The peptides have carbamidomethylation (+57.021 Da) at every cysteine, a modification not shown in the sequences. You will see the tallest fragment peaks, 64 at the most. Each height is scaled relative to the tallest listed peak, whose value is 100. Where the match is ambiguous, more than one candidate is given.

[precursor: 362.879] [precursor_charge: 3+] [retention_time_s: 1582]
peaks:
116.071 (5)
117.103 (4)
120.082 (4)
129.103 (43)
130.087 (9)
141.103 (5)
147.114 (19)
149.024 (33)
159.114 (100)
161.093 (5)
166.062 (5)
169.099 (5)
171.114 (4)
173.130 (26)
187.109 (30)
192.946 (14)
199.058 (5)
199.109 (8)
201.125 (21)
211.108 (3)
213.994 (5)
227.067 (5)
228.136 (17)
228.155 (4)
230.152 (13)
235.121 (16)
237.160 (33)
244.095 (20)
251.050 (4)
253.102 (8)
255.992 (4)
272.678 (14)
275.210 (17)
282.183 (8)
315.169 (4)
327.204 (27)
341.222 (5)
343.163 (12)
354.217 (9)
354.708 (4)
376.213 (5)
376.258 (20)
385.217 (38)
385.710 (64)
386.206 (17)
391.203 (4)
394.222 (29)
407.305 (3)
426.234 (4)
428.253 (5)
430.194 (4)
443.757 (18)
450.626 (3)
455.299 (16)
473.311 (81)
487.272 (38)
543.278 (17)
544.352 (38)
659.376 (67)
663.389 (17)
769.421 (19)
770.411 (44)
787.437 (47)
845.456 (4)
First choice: LSVQDAPTKK [almost certain, 99%]
Molecular formula: C47H83N13O16; Explained intensity: 83%; Cleavages seen: 9 of 9; Neutral mass: 1085.615 Da; Order not fixed by the main ion series: none
Assignments:
mz,ion
159.114,internal SV-CO
473.311,y4
659.376,y6
385.710,y7-NH3++
787.437,y7
770.411,y7-NH3
129.103,y1-H2O
487.272,y9++
385.217,y7-H2O++
544.352,y5
237.160,y4++
187.109,internal SV
394.222,y7++
327.204,internal PTK
173.130,a2
201.125,b2
376.258,y3
244.095,internal QD
147.114,y1
769.421,y7-H2O
443.757,y8++
228.136,internal VQ
543.278,b5
275.210,y2
455.299,y4-H2O
272.678,y5++
230.152,internal TK
343.163,internal VQD
130.087,y1-NH3
282.183,b3-H2O
199.109,internal PT
428.253,b4
141.103,internal AP-CO
169.099,internal AP
315.169,internal SVQ
228.155,y4-H2O++
171.114,internal PT-CO
430.194,internal SVQD

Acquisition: The biological material was derived from Homo sapiens. Fragmentation = HCD.